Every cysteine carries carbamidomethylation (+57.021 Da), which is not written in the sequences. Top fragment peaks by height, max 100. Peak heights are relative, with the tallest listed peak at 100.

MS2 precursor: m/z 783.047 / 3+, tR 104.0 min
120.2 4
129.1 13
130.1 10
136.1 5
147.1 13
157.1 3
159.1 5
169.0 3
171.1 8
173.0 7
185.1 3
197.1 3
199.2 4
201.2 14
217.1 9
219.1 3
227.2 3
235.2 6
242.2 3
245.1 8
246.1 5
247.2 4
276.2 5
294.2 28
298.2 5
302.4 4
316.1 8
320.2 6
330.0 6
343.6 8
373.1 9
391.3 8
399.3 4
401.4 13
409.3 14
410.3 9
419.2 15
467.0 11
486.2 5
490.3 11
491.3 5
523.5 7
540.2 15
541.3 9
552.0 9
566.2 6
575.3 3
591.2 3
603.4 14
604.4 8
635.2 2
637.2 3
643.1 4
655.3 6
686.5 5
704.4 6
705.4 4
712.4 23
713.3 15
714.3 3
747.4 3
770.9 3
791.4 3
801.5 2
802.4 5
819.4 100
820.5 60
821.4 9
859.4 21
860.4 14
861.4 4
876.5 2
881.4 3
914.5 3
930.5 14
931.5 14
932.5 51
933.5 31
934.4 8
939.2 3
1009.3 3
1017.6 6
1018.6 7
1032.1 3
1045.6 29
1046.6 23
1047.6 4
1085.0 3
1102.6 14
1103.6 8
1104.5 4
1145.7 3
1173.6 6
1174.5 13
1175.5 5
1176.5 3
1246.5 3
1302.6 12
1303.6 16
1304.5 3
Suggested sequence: RYVALTDILGAEDAFGDMDFK
ID confidence: 99%
Elemental formula: C105H159N25O34S | Calculated mass: 2346.1202 Da | Source protein: Polyribonucleotide nucleotidyltransferase (pnp, A0QVQ5) | Protein positions: 514-534 | Species: Mycolicibacterium smegmatis | Neutral mass: 2346.119 Da
Peak identities: 120.2 -> F immonium | 129.1 -> a1 or y1-18 | 136.1 -> Y immonium | 147.1 -> y1 | 276.2 -> y2-18 | 294.2 -> y2 | 320.2 -> b2 | 409.3 -> y3 | 419.2 -> b3 | 467.0 -> b8^2 | 490.3 -> b4 | 540.2 -> y4 | 552.0 -> b10^2 | 603.4 -> b5 | 655.3 -> y5 | 704.4 -> b6 | 705.4 -> b6 isotope | 712.4 -> y6 | 801.5 -> b7-18 | 802.4 -> b7-17 | 819.4 -> b7 | 820.5 -> b7 isotope | 859.4 -> y7 | 860.4 -> y7 isotope | 914.5 -> b8-18 | 930.5 -> y8 | 932.5 -> b8 | 933.5 -> b8 isotope | 1045.6 -> b9 or y9 | 1102.6 -> b10 | 1103.6 -> b10 isotope | 1173.6 -> b11 | 1174.5 -> y10 | 1175.5 -> y10 isotope | 1302.6 -> y12

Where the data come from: The origin of the sample is Mycolicibacterium smegmatis. Recorded for this sample: material: whole cells; medium: Middlebrook 7H9; time: mid-exponential phase (OD600 0.8); genotype: wild type. Protease: trypsin. MS/MS acquired on Orbitrap Fusion. Fragment masses are of low resolution, good to about 0.5 m/z.